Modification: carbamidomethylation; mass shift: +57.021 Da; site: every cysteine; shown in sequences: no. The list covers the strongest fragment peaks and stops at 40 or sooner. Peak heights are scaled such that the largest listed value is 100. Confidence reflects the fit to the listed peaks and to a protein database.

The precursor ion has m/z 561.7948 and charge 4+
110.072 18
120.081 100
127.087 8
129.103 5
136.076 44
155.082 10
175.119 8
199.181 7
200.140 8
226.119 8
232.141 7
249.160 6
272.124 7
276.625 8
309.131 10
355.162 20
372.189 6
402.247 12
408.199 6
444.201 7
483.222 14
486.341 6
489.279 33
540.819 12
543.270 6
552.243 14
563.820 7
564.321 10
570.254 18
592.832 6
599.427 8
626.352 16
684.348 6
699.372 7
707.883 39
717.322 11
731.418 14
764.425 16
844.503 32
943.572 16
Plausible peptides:
- PGAEQSFLYGNHVLK[+114.0429]SGLGR - confident
Calculated mass: 2243.1447 Da | Intensity explained: 83% | Residues the ladder does not order: P1-G2, G10-N11, G17-L18
What each peak is: 110.072 [imm. H]; 120.081 [imm. F]; 127.087 [a2]; 136.076 [imm. Y]; 155.082 [b2]; 175.119 [y1]; 226.119 [b3]; 232.141 [y2]; 309.131 [internal GNH]; 355.162 [b4]; 402.247 [y4]; 408.199 [internal GNHV]; 483.222 [b5]; 489.279 [y5]; 540.819 [y9++]; 552.243 [b6-H2O]; 570.254 [b6]; 626.352 [y11++]; 699.372 [y12-NH3++]; 707.883 [y12++]; 717.322 [b7]; 731.418 [y6]; 764.425 [y13++]; 844.503 [y7]; 943.572 [y8]

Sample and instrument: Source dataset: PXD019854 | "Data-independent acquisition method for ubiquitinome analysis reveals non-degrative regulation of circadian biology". The sample was taken from Homo sapiens. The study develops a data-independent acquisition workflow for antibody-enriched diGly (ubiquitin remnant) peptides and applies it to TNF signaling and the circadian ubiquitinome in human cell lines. Experimental condition: strain: U2OS; material: cells; treatment: MG132 (proteasome inhibitor); dose: 10 µM; time: 4 h; medium: DMEM with 10% fetal bovine serum; extract: diGly (K-ε-GG) antibody enrichment; fraction: pool P1. Protease used: trypsin. The fragmentation method was HCD, and the measurements were made on Q Exactive.